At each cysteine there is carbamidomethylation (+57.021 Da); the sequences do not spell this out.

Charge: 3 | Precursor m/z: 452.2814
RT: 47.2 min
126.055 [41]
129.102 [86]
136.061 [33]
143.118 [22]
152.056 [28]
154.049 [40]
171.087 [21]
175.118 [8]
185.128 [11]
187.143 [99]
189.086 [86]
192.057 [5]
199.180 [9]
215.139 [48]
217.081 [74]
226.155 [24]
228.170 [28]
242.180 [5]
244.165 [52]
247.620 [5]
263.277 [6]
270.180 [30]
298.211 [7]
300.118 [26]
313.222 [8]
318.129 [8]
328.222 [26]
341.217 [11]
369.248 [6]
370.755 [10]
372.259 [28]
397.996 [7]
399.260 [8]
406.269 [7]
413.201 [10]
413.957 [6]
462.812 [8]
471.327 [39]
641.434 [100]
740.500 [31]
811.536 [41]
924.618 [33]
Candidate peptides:
- SETILAVGLVKPK (0.99)
Elemental formula: C62H111N15O18
Backbone bonds with an ion: 9 of 12
Source protein: Nuclear pore complex protein Nup155 (NUP155, O75694)
Residues: 141-153
Peak annotations:
126.055 [41] ?
129.102 [86] y1-18
136.061 [33] ?
143.118 [22] ?
152.056 [28] ?
154.049 [40] ?
171.087 [21] ?
175.118 [8] ?
185.128 [11] int LA
187.143 [99] int TI-28
189.086 [86] a2
192.057 [5] ?
199.180 [9] ?
215.139 [48] int TI
217.081 [74] b2
226.155 [24] y2-18
228.170 [28] int VK
242.180 [5] ?
244.165 [52] y2
247.620 [5] ?
263.277 [6] ?
270.180 [30] int VGL
298.211 [7] int ILA
300.118 [26] b3-18
313.222 [8] ?
318.129 [8] b3
328.222 [26] int TIL
341.217 [11] int LAVG
369.248 [6] int VGLV
370.755 [10] y7^2+
372.259 [28] y3
397.996 [7] ?
399.260 [8] int TILA
406.269 [7] y8^2+
413.201 [10] b4-18
413.957 [6] ?
462.812 [8] y9^2+
471.327 [39] y4
641.434 [100] y6
740.500 [31] y7
811.536 [41] y8
924.618 [33] y9

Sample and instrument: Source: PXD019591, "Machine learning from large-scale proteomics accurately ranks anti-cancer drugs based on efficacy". In terms of species, the sample is from Homo sapiens. Experimental condition: material: cancer cell line. Enzyme: trypsin. Data were collected on Q Exactive Plus.